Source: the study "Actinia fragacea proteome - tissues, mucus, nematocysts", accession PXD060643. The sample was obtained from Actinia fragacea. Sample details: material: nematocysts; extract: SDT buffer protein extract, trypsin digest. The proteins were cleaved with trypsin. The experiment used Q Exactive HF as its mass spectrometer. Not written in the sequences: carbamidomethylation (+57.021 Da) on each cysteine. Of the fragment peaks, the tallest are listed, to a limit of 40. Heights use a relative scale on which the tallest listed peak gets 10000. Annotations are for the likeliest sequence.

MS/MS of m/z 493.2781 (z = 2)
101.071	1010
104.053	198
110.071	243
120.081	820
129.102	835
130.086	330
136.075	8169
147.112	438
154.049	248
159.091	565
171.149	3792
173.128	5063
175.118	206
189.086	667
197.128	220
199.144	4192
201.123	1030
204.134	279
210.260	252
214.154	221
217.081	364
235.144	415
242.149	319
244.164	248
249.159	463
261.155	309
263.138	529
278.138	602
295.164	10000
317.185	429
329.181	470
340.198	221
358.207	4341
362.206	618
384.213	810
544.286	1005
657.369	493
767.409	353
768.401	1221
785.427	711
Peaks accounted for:
- y1 +K, 147.112
- y2 +G, 204.134
- y3 +G, 261.155
- y4 +P, 358.207
- y5 +W, 544.286
- y6 +L, 657.369
- y7 +Q, 785.427
- b2 +TV, 201.123
- b3 +Q, 329.181
- y1-H2O, 129.102
- y1-NH3, 130.086
- y4-H2O, 340.198
- y7-NH3, 768.401
- a2, 173.128
- Imm-Q, 101.071
- Imm-W, 159.091
Candidate peptides:
1) TVQLWPGGK	confident, 99%
Share of listed intensity explained: 35%
Backbone bonds with an ion: 7 of 8
Protein match: Metalloendopeptidase (LOC116308605, A0A6P8J4F4)